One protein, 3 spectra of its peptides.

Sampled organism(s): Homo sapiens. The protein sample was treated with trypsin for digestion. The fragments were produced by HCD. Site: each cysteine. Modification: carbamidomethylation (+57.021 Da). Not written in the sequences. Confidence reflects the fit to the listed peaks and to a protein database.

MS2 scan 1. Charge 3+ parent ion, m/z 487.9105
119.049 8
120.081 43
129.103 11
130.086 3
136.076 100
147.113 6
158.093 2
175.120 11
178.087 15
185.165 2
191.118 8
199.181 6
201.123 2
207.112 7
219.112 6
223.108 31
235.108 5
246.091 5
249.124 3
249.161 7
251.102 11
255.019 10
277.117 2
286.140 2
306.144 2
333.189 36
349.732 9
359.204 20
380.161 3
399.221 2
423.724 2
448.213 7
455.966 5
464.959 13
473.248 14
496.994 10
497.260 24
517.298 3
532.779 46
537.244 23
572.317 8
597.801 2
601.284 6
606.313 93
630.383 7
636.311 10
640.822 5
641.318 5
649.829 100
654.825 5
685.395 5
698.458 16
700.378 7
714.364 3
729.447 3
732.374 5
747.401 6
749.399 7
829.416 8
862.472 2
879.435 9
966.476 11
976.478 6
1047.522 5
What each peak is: Imm-F 120.081, Imm-Y 136.076, y1-17 158.093, y1 175.120, FA-28 internal 191.118, SF-28 internal 207.112, FA internal 219.112, a2 223.108, SF internal 235.108, FE-28 internal 249.124, b2 251.102, FE internal 277.117, SFA internal 306.144, y3 333.189, y6^2 359.204, b3-18 380.161, y7^2 423.724, y4 448.213, y8^2 497.260, y9^2 532.779, y10-17^2 597.801, y10^2 606.313, y11-18^2 640.822, y11-17^2 641.318, y11^2 649.829, y6-17 700.378, y7-17 829.416, y8-17 976.478, y9-17 1047.522
Sequence: YSFAFELRDTGR, 99%

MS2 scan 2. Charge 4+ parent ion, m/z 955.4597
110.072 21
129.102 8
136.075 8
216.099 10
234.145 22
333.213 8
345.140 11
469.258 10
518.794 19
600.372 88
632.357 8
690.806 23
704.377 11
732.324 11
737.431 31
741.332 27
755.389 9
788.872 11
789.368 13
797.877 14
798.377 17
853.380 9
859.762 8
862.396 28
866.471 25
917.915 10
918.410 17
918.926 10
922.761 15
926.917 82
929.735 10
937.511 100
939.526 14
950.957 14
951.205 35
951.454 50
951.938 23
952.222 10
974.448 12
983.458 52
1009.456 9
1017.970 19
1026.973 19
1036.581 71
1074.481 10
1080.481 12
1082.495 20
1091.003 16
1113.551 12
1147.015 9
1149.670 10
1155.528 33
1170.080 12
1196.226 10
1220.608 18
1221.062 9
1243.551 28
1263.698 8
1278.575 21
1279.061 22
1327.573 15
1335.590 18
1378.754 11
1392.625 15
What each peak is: Imm-H 110.072, y1-18 129.102, Imm-Y 136.075, SQ internal 216.099, y2 234.145, y3 333.213, SQE internal 345.140, y9^2 469.258, y10^2 518.794, y6 600.372, y12^2 632.357, b12^2 690.806, b13-18^2 732.324, y7 737.431, b13^2 741.332, y14^2 755.389, b14-18^2 788.872, b14-17^2 789.368, b14^2 797.877, b14^2 M+1 798.377, b15-18^2 853.380, b15^2 862.396, y8 866.471, b16-18^2 917.915, b16-17^2 918.410, b16^2 926.917, y9 937.511, precursor-18^4 950.957, precursor-17^4 951.205, precursor-17^4 M+1 951.454, b17-18^2 974.448, b17^2 983.458, b9 1009.456, b18-18^2 1017.970, b18^2 1026.973, y10 1036.581, b10 1080.481, b19-17^2 1082.495, b19^2 1091.003, b20-17^2 1147.015, y11 1149.670, b20^2 1155.528, b11 1243.551, y12 1263.698, b22^2 1278.575, b23^2 1335.590
Sequence: ERSGNFNFGAYHTLEEISQEMDNLVAEHPGLVSK, 99%

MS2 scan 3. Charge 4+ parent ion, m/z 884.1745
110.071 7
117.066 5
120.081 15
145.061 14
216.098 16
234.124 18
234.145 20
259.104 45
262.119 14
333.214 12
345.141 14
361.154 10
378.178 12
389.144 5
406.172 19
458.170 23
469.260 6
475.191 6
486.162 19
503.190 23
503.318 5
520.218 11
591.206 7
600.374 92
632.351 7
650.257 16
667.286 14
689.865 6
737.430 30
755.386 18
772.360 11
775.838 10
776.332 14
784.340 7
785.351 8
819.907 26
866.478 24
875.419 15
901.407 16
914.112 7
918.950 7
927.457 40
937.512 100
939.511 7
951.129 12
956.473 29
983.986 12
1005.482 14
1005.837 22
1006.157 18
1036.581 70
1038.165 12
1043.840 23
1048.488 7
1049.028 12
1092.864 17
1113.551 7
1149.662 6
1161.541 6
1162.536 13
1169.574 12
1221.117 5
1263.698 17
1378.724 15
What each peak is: Imm-H 110.071, a2 117.066, Imm-F 120.081, b2 145.061, SQ internal 216.098, NF-28 internal 234.124, y2 234.145, b3 259.104, NF internal 262.119, y3 333.214, SQE internal 345.141, a4 378.178, b4-17 389.144, b4 406.172, y9^2 469.260, b5-17 503.190, y5 503.318, b5 520.218, y6 600.374, y12^2 632.351, b6-17 650.257, b6 667.286, y13^2 689.865, y7 737.430, y14^2 755.386, b14-17^2 775.838, b14-17^2 M+1 776.332, b14^2 784.340, y15^2 819.907, y8 866.478, y16-17^2 875.419, y17-17^2 918.950, y17^2 927.457, y9 937.512, y26^3 956.473, y18^2 983.986, y27^3 1005.482, y10 1036.581, y11 1149.662, y21^2 1169.574, y12 1263.698, y13 1378.724
Sequence: SGNFNFGAYHTLEEISQEMDNLVAEHPGLVSK, 99%

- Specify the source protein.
  Carboxypeptidase A2 (CPA2, P48052).

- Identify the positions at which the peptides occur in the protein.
  ERSGNFNFGAYHTLEEISQEMDNLVAEHPGLVSK (113-146), SGNFNFGAYHTLEEISQEMDNLVAEHPGLVSK (115-146), YSFAFELRDTGR (375-386).

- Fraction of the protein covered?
  They account for 46 of the protein's 419 residues (11%).